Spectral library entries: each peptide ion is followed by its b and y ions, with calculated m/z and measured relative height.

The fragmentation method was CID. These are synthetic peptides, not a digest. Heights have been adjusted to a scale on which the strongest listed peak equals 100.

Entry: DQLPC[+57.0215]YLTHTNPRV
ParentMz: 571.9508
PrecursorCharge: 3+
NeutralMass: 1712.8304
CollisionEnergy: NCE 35
Mz: [186.124, 244.093, 274.187, 357.177, 362.198, 371.240, 454.230, 469.264, 485.283, 550.796, 586.331, 614.260, 615.285, 630.811, 672.306, 679.338, 720.832, 723.390, 735.880, 777.324, 798.883, 824.437, 890.408, 937.521, 991.455, 1100.585, 1128.514, 1260.615]
relInt: [1, 27, 1, 15, 1, 2, 3, 1, 2, 1, 1, 1, 1, 3, 2, 100, 1, 1, 65, 1, 5, 1, 1, 1, 1, 1, 1, 1]
ann: ["y3++", "b2", "y2", "b3", "y6++", "y3", "b4", "y8++", "y4", "y9++", "y5", "b5", "b10++", "y10++", "b11++", "y11++", "b12++", "y6", "y12++", "b6", "b13++", "y7", "b7", "y8", "b8", "y9", "b9", "y10"]

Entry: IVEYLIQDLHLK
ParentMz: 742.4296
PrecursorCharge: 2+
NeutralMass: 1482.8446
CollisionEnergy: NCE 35
Mz: [213.160, 260.197, 342.202, 377.216, 397.256, 433.758, 490.300, 505.266, 510.340, 571.832, 618.350, 625.367, 636.353, 669.377, 685.888, 731.434, 753.425, 859.492, 866.509, 974.519, 979.594, 1087.603, 1142.657, 1224.662, 1271.699, 1337.746, 1370.768]
relInt: [3, 7, 12, 1, 19, 3, 3, 25, 23, 8, 33, 37, 28, 2, 24, 15, 48, 7, 100, 10, 51, 7, 31, 15, 30, 13, 1]
ann: ["b2", "y2", "b3", "y6++", "y3", "y7++", "y8++", "b4", "y4", "y9++", "b5", "y5", "y10++", "b11++", "y11++", "b6", "y6", "b7", "y7", "b8", "y8", "b9", "y9", "b10", "y10", "b11", "y11"]

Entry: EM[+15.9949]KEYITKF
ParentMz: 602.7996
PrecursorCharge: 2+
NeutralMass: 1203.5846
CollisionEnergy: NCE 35
Mz: [254.660, 277.085, 294.181, 336.192, 349.147, 395.229, 405.180, 456.213, 464.761, 508.313, 520.260, 534.223, 538.278, 671.376, 697.286, 800.419, 810.370, 911.418, 928.514, 1039.513]
relInt: [1, 12, 41, 2, 1, 45, 5, 20, 17, 27, 98, 17, 100, 29, 5, 28, 14, 19, 26, 9]
ann: ["y4++", "b2", "y2", "y5++", "b5++", "y3", "b3", "b7++", "y7++", "y4", "b8++", "b4", "y8++", "y5", "b5", "y6", "b6", "b7", "y7", "b8"]

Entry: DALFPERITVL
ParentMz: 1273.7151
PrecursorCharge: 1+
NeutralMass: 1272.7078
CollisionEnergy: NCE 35
Mz: [445.302, 447.224, 544.277, 601.403, 673.319, 730.446, 827.499, 829.420, 942.504, 974.567, 1043.552, 1087.651, 1142.620, 1158.688]
relInt: [1, 1, 1, 9, 1, 1, 5, 5, 1, 3, 3, 3, 11, 100]
ann: ["y4", "b4", "b5", "y5", "b6", "y6", "y7", "b7", "b8", "y8", "b9", "y9", "b10", "y10"]

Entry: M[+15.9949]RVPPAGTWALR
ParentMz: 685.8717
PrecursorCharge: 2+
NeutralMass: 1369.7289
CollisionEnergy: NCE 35
Mz: [288.203, 304.144, 334.681, 352.198, 359.240, 363.192, 403.212, 436.243, 484.769, 500.265, 506.755, 534.303, 542.274, 545.319, 597.318, 612.354, 646.367, 668.355, 703.389, 725.376, 774.426, 826.424, 871.478, 968.531, 1012.503, 1067.600, 1083.540, 1196.625, 1223.701]
relInt: [35, 15, 3, 1, 5, 1, 15, 5, 47, 3, 6, 4, 12, 5, 6, 11, 9, 100, 6, 3, 4, 6, 15, 86, 5, 34, 9, 19, 1]
ann: ["y2", "b2", "b6++", "y6++", "y3", "b7++", "b3", "y8++", "y9++", "b4", "b9++", "y10++", "b10++", "y4", "b5", "y11++", "y5", "b6", "y6", "b7", "y7", "b8", "y8", "y9", "b9", "y10", "b10", "b11", "y11"]

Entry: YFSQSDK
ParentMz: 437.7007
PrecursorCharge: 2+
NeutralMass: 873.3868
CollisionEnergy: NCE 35
Mz: [147.113, 239.119, 262.140, 282.635, 311.139, 349.172, 356.169, 398.171, 477.230, 526.230, 564.262, 613.262, 711.331, 728.289]
relInt: [1, 1, 1, 1, 30, 3, 1, 2, 2, 1, 100, 1, 9, 1]
ann: ["y1", "y4++", "y2", "y5++", "b2", "y3", "y6++", "b3", "y4", "b4", "y5", "b5", "y6", "b6"]

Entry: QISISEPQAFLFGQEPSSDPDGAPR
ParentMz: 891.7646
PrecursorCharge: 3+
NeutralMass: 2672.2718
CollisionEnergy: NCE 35
Mz: [272.172, 306.659, 329.182, 343.209, 364.172, 400.230, 442.266, 451.204, 499.731, 515.257, 529.298, 564.252, 612.310, 628.281, 656.792, 658.341, 727.337, 730.326, 755.393, 786.868, 814.369, 860.402, 883.452, 895.921, 901.401, 954.489, 998.454, 1008.477, 1072.998, 1101.557, 1116.514, 1127.496, 1173.056, 1214.642, 1216.572, 1255.555, 1312.576, 1361.710, 1418.731, 1459.645, 1546.790, 1572.729, 1675.833, 1859.917]
relInt: [8, 4, 3, 2, 1, 7, 3, 3, 29, 3, 1, 7, 21, 4, 13, 21, 19, 22, 9, 20, 11, 35, 11, 5, 5, 13, 100, 35, 6, 20, 18, 15, 7, 17, 10, 7, 13, 13, 4, 5, 4, 2, 13, 1]
ann: ["y2", "y6++", "b3", "y3", "y7++", "y4", "b4", "y9++", "y10++", "y5", "b5", "y11++", "y6", "y12++", "y13++", "b6", "y7", "y14++", "b7", "y15++", "y8", "y16++", "b8", "y17++", "y9", "b9", "y10", "y19++", "y20++", "b10", "y21++", "y11", "y22++", "b11", "y23++", "y12", "y13", "b12", "b13", "y14", "b14", "y15", "b15", "b17"]